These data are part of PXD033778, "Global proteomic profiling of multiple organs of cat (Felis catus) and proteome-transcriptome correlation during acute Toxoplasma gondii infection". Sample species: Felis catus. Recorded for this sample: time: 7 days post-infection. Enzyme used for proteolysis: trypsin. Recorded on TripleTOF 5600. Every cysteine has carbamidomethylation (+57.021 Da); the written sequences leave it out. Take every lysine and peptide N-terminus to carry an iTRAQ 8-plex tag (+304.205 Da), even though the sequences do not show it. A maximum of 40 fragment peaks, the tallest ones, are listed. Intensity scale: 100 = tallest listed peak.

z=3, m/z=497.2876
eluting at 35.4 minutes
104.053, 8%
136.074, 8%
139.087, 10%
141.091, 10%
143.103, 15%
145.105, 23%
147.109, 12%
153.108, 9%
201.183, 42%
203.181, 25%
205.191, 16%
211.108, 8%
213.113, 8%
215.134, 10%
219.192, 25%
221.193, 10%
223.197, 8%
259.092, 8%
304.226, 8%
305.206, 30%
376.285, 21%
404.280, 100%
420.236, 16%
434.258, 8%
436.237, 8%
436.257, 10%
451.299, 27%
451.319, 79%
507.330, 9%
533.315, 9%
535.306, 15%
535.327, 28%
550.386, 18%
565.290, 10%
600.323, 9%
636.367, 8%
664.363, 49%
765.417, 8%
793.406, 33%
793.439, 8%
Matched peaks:
451.32,y1 +K
550.39,y2 +V
404.28,b1 +V
664.36,b3 +ME
793.41,b4 +E
376.29,a1
507.33,a2
636.37,a3
259.09,int. EE
104.05,imm. M
Candidate peptides:
#1 VMEEFVK - very strong
Modified residues: only the fixed ones
Elemental formula: C54[13C]14H112N14[15N]2O18S
Calculated monoisotopic mass: 1488.8472 Da
Mass error: -4.1 ppm
Intensity explained: 44%
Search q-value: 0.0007
Protein match: LIM and cysteine rich domains 1 (LMCD1, A0ABI7VXJ9)
Organism: Felis catus
Precursor neutral mass: 1488.841 Da
Order taken from the database: M2-E3